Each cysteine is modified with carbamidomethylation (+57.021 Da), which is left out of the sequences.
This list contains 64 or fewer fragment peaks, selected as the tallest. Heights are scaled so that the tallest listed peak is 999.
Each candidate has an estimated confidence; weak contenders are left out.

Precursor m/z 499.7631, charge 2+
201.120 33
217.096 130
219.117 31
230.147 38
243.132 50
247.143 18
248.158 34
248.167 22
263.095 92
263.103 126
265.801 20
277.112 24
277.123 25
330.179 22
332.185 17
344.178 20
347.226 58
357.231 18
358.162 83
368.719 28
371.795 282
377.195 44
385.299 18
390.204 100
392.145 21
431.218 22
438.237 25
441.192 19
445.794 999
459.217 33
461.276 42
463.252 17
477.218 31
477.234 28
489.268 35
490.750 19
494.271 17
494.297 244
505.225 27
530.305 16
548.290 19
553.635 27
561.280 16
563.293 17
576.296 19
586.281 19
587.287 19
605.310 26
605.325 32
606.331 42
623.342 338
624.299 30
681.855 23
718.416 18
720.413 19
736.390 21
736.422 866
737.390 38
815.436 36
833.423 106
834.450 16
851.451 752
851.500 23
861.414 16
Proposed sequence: FDLEFVTK
Confidence in the match: confident
Formula: C48H71N9O14; Precursor error: -0.4 ppm; Intensity explained: 53%; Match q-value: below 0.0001; From protein: DUF885 domain-containing protein (CCNA_03382, A0A0H3CCY9); Position in protein: 209-216; Protein's organism: Caulobacter vibrioides; Observed mass: 997.512 Da; Order taken from the database: T7-K8
Fragment ions:
y2-18 230.147
internal-LE 243.132
internal-FV 247.143
y2 248.158
b2 263.103
y3 347.226
internal-DLE 358.162
y6(2+) 368.719
internal-LEF 390.204
a4 477.234
internal-LEFV 489.268
precursor-18(2+) 490.750
y4 494.297
b4 505.225
y5-18 605.325
y5 623.342
y6-18 718.416
y6 736.422
y7 851.451

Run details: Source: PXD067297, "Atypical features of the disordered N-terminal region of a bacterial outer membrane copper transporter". Material from Caulobacter vibrioides NA1000 was analysed. Sample conditions: strain: NA1000; medium: PYE. Digestion enzyme: trypsin. Spectra from timsTOF Pro.